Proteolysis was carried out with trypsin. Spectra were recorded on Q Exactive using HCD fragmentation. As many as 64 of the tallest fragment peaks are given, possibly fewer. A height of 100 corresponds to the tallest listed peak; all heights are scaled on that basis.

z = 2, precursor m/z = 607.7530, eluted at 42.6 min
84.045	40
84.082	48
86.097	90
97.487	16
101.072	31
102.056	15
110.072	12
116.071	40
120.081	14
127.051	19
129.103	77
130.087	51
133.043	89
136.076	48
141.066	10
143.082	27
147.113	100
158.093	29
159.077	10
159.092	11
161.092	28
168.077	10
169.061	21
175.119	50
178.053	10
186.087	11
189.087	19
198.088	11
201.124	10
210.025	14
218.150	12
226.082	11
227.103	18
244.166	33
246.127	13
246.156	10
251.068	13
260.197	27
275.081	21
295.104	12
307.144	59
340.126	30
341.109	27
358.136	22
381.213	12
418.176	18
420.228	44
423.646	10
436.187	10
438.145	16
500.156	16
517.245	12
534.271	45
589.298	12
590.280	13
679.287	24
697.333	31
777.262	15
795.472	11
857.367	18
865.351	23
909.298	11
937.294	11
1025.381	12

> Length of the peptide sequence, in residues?
The peptide has 10 residues.

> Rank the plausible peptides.
QGGDC(cam)YNC(cam)LK [confident, 99%]

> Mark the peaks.
147.113 y1, 86.097 imm L/I, 133.043 imm C(cam), 129.103 y1-H2O, 130.087 y1-NH3, 136.076 imm Y, 84.082 imm K-NH3, 534.271 y4, 420.228 y3, 84.045 imm Q-NH3, 101.072 a1, 697.333 y5, 340.126 b4-H2O, 158.093 a2, 260.197 y2, 341.109 b4-NH3, 358.136 b4, 275.081 internal NC(cam), 169.061 b2-NH3, 857.367 y6, 438.145 internal C(cam)YN, 500.156 b5-H2O, 777.262 b7-H2O, 517.245 y4-NH3, 937.294 b8-H2O, 186.087 b2, 226.082 b3-NH3, 168.077 b2-H2O

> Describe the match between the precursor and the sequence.
The calculated m/z equals 607.7501; accordingly, the error equals +4.8 ppm.

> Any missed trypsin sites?
It has none.